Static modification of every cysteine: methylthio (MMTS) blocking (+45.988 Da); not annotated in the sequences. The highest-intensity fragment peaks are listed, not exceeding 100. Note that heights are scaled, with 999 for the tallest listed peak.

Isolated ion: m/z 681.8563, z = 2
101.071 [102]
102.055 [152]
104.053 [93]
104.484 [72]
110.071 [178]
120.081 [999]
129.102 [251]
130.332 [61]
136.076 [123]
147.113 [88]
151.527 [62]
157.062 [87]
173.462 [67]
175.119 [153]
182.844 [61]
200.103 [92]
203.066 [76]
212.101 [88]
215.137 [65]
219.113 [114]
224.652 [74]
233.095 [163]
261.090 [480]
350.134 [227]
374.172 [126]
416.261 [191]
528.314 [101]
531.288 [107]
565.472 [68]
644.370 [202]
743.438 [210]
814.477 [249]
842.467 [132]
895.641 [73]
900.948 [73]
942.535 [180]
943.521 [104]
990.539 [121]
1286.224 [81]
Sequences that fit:
1. SDFAQAVLDAGIR (very high)
Modified residues: none
Calculated monoisotopic mass: 1361.6939 Da
Error: +3.0 ppm
Backbone bonds with an ion: 9 of 12
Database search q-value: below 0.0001
From protein: Pyruvate carboxylase, mitochondrial isoform X1 (LOC103506729, A0A3Q0IMQ9)
Location: 125-137
Residues whose order the peaks leave open: S1-D2, A10-I12
Annotated peaks:
- 101.071: Imm-Q
- 120.081: Imm-F
- 175.119: y1+
- 200.103: int AQ
- 203.066: b2+
- 219.113: int FA
- 350.134: b3+
- 416.261: y4+
- 531.288: y5+
- 644.370: y6+
- 743.438: y7+
- 814.477: y8+
- 942.535: y9+

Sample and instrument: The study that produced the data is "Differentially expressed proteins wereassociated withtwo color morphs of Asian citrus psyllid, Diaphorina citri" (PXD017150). Organism(s): Diaphorina citri. Digestion: trypsin. Run on Q Exactive.